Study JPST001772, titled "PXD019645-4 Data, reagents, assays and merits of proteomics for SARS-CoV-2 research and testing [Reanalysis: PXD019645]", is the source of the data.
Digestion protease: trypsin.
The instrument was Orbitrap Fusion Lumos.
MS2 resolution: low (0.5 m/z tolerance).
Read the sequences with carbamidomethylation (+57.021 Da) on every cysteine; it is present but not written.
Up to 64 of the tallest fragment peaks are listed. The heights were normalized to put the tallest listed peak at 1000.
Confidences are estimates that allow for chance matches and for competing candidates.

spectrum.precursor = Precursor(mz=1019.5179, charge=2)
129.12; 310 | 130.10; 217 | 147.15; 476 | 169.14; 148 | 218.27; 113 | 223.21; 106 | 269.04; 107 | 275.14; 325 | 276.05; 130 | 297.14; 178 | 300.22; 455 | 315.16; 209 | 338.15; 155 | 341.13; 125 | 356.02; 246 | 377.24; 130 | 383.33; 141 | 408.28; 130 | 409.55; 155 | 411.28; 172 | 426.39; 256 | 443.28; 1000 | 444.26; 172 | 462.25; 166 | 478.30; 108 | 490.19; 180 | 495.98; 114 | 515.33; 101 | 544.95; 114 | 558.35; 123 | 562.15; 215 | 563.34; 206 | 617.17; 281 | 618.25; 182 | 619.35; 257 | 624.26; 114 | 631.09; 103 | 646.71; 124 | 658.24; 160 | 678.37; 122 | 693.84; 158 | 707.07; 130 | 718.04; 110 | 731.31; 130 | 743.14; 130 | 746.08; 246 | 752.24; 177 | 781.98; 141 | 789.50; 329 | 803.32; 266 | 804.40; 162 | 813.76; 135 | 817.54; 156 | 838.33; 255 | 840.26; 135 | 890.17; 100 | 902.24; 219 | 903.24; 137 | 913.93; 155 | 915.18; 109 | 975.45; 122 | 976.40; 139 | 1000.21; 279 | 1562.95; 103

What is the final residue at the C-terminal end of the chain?
Residue: lysine (K).

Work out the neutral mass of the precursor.
2037.021 Da = 2 × (m/z − 1.00728).

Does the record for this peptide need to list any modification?
Yes. Present: oxidation on M6.

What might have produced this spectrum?
LGELTM(ox)QLHPVADSSPAGAK
Confidence: 99%

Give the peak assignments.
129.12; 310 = y(1)-18 | 130.10; 217 = ? | 147.15; 476 = y(1) | 169.14; 148 = ? | 218.27; 113 = y(2) | 223.21; 106 = ? | 269.04; 107 = ? | 275.14; 325 = y(3) | 276.05; 130 = ? | 297.14; 178 = ? | 300.22; 455 = b(3) | 315.16; 209 = ? | 338.15; 155 = ? | 341.13; 125 = ? | 356.02; 246 = ? | 377.24; 130 = ? | 383.33; 141 = ? | 408.28; 130 = ? | 409.55; 155 = ? | 411.28; 172 = ? | 426.39; 256 = ? | 443.28; 1000 = y(5) | 444.26; 172 = y(5) 13C | 462.25; 166 = ? | 478.30; 108 = ? | 490.19; 180 = ? | 495.98; 114 = ? | 515.33; 101 = ? | 544.95; 114 = ? | 558.35; 123 = ? | 562.15; 215 = ? | 563.34; 206 = ? | 617.17; 281 = y(7) | 618.25; 182 = ? | 619.35; 257 = ? | 624.26; 114 = ? | 631.09; 103 = ? | 646.71; 124 = ? | 658.24; 160 = ? | 678.37; 122 = ? | 693.84; 158 = ? | 707.07; 130 = ? | 718.04; 110 = ? | 731.31; 130 = ? | 743.14; 130 = ? | 746.08; 246 = ? | 752.24; 177 = ? | 781.98; 141 = ? | 789.50; 329 = b(7) | 803.32; 266 = y(9) | 804.40; 162 = y(9) 13C | 813.76; 135 = ? | 817.54; 156 = ? | 838.33; 255 = ? | 840.26; 135 = ? | 890.17; 100 = ? | 902.24; 219 = b(8) or y(10) | 903.24; 137 = ? | 913.93; 155 = ? | 915.18; 109 = ? | 975.45; 122 = ? | 976.40; 139 = ? | 1000.21; 279 = ? | 1562.95; 103 = ?

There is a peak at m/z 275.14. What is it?
m/z 275.14 is due to y(3), that is, the last 3 residues (GAK), charge 1+.

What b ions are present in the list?
b3 and b7.